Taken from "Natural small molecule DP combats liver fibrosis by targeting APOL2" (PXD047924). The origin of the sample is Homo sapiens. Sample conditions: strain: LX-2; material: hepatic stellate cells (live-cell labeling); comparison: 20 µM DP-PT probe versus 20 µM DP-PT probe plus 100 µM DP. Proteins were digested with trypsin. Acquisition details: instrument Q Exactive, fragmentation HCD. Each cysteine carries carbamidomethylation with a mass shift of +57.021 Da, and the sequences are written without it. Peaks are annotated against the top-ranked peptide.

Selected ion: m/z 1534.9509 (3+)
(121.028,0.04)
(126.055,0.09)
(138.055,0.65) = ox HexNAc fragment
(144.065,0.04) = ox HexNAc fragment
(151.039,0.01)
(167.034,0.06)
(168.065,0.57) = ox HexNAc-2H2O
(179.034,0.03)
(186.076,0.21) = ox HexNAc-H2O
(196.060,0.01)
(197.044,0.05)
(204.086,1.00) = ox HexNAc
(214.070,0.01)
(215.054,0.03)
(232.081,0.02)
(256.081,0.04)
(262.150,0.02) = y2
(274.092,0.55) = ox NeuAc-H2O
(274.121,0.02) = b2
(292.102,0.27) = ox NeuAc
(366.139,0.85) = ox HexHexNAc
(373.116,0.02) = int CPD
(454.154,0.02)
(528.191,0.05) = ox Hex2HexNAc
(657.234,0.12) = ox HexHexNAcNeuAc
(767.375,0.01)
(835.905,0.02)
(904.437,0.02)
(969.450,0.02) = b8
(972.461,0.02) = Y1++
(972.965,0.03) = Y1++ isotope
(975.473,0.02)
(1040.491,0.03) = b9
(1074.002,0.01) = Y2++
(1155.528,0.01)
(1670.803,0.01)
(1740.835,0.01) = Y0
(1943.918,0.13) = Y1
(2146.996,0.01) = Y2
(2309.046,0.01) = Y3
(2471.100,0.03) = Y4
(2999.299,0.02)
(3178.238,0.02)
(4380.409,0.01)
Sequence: LCPDCPLLAPLN(+2861.00)DSR as its M+1 isotope
Estimated confidence: 90%
Mods: an N-glycan of composition HexNAc5Hex6NeuAc3 on N12
Molecular formula: C182H297N29O103S2
Calculated monoisotopic mass: 4600.8335 Da
Explained intensity: 89%
Bond coverage: 4 of 14
Order taken from the database: L1-C2, P3-L8, P10-D13, S14-R15